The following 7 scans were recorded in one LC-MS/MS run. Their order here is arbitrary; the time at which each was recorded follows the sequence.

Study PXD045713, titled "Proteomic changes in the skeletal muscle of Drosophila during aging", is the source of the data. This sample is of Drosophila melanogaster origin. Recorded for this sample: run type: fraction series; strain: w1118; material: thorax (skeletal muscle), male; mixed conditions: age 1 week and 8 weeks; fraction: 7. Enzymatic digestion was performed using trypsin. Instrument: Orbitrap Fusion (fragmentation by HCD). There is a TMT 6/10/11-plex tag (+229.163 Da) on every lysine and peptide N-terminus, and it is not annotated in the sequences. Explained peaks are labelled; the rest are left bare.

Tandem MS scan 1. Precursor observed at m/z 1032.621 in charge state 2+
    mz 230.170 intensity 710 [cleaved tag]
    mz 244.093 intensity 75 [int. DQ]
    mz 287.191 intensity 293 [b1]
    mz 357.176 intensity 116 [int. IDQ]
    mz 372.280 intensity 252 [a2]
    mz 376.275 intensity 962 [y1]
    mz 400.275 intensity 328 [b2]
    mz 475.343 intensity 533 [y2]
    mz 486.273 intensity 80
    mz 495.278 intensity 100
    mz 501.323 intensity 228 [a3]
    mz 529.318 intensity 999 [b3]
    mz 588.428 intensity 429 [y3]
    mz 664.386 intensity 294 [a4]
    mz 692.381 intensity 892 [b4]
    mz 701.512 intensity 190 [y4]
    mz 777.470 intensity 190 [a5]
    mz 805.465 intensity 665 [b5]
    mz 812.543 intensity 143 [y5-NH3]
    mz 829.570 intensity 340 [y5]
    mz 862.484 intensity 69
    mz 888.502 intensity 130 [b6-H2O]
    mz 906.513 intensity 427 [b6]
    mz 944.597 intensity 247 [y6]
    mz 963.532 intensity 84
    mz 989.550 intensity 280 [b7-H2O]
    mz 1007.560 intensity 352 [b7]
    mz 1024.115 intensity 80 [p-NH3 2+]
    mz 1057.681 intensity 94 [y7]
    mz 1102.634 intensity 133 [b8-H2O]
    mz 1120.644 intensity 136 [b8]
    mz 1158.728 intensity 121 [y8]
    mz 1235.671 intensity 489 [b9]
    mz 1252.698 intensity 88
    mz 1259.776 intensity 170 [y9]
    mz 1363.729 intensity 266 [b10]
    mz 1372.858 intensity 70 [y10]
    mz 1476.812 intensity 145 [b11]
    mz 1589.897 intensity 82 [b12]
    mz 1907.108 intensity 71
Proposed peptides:
1) GLEYLTTIDQLLVK (confidence 99%)
Recorded at 142.3 min

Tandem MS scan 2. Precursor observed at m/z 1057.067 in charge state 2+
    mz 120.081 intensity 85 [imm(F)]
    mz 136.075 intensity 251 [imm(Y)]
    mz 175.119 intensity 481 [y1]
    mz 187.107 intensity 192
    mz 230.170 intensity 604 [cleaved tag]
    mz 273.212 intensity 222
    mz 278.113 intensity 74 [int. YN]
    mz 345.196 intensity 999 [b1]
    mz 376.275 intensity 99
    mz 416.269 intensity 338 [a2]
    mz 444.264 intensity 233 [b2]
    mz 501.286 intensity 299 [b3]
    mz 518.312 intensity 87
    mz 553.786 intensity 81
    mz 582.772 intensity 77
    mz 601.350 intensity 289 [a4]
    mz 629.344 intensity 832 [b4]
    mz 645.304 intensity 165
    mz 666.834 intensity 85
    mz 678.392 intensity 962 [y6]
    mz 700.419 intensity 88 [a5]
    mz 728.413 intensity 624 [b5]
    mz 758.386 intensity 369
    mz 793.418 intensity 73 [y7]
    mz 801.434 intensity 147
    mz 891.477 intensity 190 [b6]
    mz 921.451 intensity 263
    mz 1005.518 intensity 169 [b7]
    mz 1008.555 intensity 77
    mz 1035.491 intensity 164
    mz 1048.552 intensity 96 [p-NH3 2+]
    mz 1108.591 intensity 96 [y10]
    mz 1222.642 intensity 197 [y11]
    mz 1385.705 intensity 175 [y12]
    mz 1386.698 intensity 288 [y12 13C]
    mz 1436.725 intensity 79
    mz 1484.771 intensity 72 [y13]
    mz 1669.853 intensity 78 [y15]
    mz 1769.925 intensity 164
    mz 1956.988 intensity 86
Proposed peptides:
1) DVGQVYNTLTDAFTAIR (confidence 90%)
Recorded at 126.5 min

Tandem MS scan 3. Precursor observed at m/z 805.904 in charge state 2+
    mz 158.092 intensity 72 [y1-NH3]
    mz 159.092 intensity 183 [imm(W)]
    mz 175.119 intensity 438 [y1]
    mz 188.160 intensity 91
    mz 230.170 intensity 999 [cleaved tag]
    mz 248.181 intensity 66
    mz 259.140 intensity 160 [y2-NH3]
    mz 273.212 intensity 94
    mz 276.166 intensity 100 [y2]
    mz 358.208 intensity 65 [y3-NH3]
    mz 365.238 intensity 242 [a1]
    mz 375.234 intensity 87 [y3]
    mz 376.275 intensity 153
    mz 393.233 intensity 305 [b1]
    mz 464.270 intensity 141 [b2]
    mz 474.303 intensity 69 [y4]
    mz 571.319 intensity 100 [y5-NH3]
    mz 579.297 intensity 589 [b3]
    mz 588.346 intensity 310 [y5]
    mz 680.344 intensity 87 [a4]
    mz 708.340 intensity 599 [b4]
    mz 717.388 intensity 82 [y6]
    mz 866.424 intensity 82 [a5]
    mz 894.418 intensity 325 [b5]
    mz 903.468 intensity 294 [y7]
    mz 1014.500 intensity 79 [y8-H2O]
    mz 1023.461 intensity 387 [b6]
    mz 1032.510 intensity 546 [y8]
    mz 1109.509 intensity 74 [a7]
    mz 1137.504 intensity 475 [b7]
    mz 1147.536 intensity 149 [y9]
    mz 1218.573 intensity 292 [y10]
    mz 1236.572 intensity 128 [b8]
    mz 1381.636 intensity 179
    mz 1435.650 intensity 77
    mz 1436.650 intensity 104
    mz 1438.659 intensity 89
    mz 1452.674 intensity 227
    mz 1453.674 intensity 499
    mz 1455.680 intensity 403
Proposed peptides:
1) YADEWENVVTR (confidence 99%)
Recorded at 63.9 min

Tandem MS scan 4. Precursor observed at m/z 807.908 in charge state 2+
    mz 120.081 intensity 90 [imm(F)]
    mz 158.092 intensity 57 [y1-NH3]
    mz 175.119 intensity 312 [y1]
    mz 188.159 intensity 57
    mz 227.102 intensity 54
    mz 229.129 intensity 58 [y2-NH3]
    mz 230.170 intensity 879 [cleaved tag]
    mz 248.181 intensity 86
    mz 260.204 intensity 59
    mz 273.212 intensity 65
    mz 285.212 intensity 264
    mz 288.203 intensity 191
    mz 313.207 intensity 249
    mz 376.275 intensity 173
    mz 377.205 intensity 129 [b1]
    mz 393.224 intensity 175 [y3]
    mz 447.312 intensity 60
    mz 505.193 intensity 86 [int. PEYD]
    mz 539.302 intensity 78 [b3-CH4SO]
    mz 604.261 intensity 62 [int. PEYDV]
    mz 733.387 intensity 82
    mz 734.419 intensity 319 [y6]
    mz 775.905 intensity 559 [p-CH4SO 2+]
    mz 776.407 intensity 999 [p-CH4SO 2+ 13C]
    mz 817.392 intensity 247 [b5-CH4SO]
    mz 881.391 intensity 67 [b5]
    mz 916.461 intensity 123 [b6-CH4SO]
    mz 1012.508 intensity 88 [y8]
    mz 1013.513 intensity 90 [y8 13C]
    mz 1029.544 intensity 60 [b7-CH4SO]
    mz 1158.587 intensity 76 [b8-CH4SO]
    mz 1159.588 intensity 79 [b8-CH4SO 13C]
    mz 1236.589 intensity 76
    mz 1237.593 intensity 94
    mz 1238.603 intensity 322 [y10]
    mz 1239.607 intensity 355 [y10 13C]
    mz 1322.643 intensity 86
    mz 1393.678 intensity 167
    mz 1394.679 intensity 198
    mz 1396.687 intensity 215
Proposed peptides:
1) M(ox)PEYDVIEFAR (confidence 99%)
Recorded at 77.7 min

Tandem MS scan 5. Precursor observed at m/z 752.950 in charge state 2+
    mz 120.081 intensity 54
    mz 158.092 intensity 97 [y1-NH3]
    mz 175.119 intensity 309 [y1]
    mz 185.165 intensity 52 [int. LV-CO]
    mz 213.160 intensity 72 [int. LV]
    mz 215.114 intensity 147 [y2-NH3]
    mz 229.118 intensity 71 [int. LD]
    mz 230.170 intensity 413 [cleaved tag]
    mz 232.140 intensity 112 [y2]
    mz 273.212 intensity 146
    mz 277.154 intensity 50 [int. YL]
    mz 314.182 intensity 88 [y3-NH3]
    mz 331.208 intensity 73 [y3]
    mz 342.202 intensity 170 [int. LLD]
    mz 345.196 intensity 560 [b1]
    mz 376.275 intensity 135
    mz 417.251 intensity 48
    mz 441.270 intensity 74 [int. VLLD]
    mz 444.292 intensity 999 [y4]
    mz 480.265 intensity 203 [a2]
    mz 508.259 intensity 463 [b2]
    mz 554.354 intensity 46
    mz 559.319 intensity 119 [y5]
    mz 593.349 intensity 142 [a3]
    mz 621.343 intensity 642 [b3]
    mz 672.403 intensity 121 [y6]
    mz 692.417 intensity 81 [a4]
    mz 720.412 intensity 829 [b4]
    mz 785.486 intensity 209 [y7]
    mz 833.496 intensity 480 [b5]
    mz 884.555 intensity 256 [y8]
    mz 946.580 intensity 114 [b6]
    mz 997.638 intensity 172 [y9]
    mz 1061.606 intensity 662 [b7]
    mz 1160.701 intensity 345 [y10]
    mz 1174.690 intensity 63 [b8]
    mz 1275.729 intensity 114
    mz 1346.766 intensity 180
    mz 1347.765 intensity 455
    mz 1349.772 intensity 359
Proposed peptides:
1) DYLVLLDLVGR (confidence 99%)
Recorded at 141.1 min

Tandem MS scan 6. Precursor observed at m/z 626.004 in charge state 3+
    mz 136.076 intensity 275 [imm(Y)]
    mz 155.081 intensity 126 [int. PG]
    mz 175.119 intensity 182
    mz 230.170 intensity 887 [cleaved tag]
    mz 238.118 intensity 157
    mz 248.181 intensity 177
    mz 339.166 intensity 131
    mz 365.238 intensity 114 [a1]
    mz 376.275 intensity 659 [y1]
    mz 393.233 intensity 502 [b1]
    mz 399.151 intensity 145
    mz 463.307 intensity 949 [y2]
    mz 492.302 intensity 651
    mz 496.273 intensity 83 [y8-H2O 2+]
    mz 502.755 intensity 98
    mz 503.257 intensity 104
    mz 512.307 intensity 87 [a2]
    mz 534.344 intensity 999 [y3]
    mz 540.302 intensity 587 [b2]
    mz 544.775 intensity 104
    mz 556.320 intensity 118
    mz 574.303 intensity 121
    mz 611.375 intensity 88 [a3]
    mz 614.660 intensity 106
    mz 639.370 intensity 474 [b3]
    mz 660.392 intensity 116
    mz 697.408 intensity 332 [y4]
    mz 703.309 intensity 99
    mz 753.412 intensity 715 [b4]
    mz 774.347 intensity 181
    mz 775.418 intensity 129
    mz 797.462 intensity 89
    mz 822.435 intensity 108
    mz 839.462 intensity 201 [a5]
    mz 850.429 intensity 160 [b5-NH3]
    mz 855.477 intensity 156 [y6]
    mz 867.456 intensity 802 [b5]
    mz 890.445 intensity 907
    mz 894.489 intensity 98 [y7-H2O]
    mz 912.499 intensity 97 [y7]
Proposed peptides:
1) YFVNNPGTGYASK (confidence 99%)
Recorded at 59.5 min

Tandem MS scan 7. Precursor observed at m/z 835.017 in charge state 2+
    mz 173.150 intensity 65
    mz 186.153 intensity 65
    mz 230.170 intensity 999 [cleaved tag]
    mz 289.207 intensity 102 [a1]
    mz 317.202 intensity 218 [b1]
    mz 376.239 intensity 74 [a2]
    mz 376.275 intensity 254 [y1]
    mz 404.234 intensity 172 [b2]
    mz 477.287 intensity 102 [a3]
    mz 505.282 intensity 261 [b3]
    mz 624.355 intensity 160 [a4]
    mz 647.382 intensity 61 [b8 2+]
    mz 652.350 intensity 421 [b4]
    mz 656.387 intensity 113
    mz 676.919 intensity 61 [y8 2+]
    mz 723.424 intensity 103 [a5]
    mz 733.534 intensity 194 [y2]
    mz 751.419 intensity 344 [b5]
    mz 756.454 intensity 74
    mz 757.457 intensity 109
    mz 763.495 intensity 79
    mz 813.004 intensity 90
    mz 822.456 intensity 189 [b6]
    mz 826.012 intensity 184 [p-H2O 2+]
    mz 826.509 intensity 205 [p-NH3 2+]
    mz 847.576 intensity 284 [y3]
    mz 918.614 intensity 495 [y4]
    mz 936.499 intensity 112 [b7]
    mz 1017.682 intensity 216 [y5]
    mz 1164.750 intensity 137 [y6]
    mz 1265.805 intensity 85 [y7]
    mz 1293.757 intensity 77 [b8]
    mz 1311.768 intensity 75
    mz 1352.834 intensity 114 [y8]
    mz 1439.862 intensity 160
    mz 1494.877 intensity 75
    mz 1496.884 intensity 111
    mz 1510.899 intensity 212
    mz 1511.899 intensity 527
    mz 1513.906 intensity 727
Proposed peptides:
1) SSTFVANKK (confidence 99%)
Recorded at 36.9 min